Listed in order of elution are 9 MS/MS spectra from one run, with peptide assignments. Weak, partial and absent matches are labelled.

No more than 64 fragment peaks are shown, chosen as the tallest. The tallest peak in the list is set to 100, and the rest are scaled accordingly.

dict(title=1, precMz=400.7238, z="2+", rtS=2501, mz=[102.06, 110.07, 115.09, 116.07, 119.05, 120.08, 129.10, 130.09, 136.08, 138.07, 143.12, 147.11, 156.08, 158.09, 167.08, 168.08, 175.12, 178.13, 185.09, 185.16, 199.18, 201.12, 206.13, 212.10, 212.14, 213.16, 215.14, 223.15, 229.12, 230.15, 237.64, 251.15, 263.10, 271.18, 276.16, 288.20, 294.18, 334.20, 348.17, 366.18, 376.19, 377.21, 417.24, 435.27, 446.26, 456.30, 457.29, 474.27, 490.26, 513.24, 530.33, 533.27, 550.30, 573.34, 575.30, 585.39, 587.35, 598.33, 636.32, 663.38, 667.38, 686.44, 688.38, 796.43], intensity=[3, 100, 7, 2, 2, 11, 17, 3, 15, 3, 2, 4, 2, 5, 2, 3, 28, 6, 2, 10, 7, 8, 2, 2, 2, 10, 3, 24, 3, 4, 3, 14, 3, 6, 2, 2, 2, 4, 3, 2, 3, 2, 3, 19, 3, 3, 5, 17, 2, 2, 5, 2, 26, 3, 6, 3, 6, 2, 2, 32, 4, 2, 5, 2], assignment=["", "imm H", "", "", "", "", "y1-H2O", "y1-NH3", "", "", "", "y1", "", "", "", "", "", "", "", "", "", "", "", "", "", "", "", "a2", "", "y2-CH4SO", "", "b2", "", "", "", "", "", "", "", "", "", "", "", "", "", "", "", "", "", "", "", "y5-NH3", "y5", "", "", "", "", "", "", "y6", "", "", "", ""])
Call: HIKGAM[Oxidation]K
P(correct): 40%
Other possibilities: PNPGFLR, 10%; anything else, 50%
Different peptides fit this precursor.

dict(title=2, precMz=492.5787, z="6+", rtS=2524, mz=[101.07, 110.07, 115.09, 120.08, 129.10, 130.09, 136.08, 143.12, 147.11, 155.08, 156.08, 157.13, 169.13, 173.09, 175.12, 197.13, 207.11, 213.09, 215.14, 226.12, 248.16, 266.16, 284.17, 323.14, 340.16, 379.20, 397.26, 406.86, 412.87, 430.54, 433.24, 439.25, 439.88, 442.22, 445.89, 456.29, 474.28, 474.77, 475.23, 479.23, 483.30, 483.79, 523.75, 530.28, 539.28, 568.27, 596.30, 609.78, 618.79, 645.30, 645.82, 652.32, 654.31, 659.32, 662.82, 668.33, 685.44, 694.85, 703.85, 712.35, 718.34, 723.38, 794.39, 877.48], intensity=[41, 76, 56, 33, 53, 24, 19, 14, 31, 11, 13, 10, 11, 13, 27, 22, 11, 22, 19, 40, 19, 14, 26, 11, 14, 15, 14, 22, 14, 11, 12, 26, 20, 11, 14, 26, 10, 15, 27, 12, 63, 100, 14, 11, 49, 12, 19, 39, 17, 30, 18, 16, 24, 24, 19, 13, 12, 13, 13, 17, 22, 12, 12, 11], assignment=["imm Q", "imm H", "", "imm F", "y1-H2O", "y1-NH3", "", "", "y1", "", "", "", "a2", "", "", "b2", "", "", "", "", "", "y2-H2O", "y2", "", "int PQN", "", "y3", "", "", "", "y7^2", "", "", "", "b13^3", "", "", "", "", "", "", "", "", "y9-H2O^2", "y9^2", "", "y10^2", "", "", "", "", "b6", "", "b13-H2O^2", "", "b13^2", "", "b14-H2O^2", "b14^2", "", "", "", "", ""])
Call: VPGNFHVSTHSATAQPQNPDMTHVIHK
P(correct): 90%
Elemental formula: C128H196N40O39S; Precursor error: -0.6 ppm; Intensity explained: 37%; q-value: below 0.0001; Species: Homo sapiens

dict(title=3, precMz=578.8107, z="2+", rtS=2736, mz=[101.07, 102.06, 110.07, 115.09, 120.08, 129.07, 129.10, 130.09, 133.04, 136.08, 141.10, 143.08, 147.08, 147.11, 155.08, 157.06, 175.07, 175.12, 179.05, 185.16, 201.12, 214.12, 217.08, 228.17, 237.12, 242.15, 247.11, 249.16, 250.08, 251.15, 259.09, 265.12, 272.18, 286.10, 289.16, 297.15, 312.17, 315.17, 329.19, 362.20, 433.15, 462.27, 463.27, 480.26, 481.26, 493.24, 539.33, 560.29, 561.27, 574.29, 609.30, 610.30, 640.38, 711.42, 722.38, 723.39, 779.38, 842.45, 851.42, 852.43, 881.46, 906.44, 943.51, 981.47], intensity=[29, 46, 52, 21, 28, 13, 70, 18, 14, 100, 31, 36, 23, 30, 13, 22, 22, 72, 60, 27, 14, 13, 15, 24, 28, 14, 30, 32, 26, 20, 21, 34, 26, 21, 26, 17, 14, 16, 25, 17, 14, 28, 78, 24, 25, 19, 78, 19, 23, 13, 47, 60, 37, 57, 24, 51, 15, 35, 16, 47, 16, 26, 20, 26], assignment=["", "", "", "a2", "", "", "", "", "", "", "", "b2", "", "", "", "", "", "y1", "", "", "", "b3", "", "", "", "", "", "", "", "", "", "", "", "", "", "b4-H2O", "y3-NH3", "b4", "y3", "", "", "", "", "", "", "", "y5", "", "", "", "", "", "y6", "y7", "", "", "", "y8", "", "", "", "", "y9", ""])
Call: AAATMATPLPGR
P(correct): 99%
Elemental formula: C49H85N15O15S; Precursor error: -0.2 ppm; Intensity explained: 23%; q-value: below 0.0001; Species: Homo sapiens
Further peaks fit a co-eluting peptide: SSEEIESAFR [z=2] - b2 at 175.07; b4 at 433.15; y5 at 609.30; y6 at 722.38; y7 at 851.42

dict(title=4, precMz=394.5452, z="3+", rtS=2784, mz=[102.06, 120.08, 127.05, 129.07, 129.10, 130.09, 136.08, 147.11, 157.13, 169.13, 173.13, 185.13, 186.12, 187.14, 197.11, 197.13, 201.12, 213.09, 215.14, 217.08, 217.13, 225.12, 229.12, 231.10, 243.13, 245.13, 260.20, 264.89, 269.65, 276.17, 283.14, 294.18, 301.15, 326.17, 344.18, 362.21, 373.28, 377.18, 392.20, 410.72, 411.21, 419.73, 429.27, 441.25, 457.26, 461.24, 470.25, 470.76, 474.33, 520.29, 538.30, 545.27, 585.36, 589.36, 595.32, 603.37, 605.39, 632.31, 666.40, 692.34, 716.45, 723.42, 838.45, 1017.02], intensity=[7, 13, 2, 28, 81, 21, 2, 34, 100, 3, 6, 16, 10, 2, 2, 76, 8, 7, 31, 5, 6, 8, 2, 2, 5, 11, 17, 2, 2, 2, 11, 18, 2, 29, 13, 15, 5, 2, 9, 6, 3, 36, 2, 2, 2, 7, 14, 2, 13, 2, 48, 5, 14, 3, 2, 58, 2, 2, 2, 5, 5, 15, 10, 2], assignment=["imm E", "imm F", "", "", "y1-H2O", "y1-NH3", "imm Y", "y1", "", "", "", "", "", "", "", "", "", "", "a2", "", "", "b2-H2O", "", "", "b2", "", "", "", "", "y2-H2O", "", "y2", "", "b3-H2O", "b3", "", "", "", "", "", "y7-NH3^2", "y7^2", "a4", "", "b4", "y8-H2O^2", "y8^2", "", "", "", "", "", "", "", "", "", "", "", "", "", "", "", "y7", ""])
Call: IETIPNGYFK
P(correct): 98%
Elemental formula: C56H84N12O16; Precursor error: +0.8 ppm; Intensity explained: 39%; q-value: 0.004; Species: Homo sapiens

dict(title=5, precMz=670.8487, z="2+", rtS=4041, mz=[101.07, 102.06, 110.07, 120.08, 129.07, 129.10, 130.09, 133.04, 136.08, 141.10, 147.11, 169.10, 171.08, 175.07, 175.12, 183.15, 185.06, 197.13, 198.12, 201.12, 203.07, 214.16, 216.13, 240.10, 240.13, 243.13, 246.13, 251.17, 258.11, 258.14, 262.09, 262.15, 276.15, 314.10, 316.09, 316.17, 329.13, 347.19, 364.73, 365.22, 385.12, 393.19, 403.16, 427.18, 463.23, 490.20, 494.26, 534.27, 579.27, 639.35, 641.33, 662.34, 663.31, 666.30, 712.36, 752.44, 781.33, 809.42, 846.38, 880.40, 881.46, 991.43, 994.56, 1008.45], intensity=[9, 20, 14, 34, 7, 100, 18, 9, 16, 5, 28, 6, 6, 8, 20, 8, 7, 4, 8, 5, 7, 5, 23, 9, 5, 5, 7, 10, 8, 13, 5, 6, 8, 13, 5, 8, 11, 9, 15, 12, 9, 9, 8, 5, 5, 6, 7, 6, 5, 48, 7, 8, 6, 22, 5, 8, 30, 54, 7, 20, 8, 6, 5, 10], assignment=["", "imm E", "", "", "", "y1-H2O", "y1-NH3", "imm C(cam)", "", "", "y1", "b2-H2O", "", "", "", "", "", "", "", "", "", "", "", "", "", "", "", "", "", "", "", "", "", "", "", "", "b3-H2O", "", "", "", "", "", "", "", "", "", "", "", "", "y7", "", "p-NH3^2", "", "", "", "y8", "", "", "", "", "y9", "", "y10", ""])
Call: VSC[Carbamidomethyl]LEIPGPSGPK
P(correct): 90%
Elemental formula: C58H97N15O19S; Precursor error: +1.7 ppm; Intensity explained: 33%; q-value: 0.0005; Species: Homo sapiens

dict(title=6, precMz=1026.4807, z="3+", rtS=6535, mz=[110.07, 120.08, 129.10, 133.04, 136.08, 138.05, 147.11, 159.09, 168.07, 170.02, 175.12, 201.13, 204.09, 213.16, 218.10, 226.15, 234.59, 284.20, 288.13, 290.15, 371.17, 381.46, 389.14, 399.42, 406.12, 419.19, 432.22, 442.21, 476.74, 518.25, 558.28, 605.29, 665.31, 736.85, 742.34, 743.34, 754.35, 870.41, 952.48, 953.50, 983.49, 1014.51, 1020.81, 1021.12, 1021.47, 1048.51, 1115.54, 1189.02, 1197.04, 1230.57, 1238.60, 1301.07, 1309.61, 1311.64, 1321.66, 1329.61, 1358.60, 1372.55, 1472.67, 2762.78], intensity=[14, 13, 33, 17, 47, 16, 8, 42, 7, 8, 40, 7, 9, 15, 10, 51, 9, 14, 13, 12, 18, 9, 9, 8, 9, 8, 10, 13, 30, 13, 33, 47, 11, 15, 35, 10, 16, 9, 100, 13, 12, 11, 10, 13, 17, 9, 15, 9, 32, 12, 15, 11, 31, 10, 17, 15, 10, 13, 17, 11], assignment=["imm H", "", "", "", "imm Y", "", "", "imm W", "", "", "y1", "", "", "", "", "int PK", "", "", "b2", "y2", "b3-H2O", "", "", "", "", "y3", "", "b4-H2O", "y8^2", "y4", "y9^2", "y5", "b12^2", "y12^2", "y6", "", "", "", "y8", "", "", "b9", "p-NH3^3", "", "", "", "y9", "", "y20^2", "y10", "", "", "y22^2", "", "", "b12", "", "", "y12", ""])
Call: WTTAPKPTMADELYNQDYPIHSVEDR
P(correct): 99%
Elemental formula: C136H201N35O45S; Precursor error: -1.1 ppm; Intensity explained: 63%; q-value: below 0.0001; Species: Homo sapiens

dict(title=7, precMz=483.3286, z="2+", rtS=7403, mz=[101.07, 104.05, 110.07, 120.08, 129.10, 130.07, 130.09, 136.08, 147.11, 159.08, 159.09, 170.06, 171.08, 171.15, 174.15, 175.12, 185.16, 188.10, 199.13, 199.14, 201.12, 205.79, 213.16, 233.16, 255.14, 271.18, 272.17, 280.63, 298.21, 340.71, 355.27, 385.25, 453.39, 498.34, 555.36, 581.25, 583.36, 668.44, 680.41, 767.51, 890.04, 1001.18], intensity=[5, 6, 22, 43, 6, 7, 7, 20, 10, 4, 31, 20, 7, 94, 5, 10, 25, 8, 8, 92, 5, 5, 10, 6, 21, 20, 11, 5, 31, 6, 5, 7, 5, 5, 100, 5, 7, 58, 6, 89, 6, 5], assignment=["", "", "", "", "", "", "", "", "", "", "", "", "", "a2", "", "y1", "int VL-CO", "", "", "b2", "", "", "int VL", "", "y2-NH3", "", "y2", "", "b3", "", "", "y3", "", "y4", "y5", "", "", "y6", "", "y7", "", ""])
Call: VVVLGLLPR
P(correct): 99%
Elemental formula: C46H84N12O10; Precursor error: -0.7 ppm; Intensity explained: 65%; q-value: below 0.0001; Species: Homo sapiens

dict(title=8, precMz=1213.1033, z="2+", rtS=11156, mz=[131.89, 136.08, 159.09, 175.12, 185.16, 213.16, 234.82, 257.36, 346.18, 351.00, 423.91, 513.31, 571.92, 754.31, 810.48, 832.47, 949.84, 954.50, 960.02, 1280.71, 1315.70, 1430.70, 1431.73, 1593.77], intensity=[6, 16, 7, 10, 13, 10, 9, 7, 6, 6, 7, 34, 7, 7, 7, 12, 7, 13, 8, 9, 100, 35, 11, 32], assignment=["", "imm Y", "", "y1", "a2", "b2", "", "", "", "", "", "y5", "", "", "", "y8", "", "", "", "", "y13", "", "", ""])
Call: VLLNDGGYYDPETGVFTAPLAGR
P(correct): 90%
Elemental formula: C110H165N27O35; Precursor error: -1.7 ppm; Intensity explained: 51%; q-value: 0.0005; Species: Homo sapiens

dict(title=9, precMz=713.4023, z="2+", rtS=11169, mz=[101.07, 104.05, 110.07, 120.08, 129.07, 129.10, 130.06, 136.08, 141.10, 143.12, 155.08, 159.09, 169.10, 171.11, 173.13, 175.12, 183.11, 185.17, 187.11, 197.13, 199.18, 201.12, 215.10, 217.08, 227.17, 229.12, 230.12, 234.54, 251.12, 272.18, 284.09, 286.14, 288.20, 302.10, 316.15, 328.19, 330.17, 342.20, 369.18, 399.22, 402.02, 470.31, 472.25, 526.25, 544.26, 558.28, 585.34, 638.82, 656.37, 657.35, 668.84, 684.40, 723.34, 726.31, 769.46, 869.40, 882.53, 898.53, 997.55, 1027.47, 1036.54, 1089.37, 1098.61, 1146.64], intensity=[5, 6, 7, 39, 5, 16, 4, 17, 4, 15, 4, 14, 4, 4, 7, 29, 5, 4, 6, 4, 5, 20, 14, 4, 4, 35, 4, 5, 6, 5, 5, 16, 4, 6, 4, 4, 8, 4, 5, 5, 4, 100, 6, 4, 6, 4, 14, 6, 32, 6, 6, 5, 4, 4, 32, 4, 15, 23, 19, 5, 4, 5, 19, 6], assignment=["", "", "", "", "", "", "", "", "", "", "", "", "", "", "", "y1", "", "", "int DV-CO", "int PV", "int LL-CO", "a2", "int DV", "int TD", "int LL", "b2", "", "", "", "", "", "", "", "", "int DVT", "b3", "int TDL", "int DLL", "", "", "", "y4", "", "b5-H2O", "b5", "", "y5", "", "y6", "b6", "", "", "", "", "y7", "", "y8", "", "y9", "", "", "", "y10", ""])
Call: LDVTDLLADPVVR
P(correct): 99%
Elemental formula: C63H108N16O21; Precursor error: +1.8 ppm; Intensity explained: 56%; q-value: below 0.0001; Species: Homo sapiens

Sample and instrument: The sample was sourced from Homo sapiens. Peptides were generated by digestion with trypsin. MS2 spectra: HCD, acquired on Q Exactive Plus.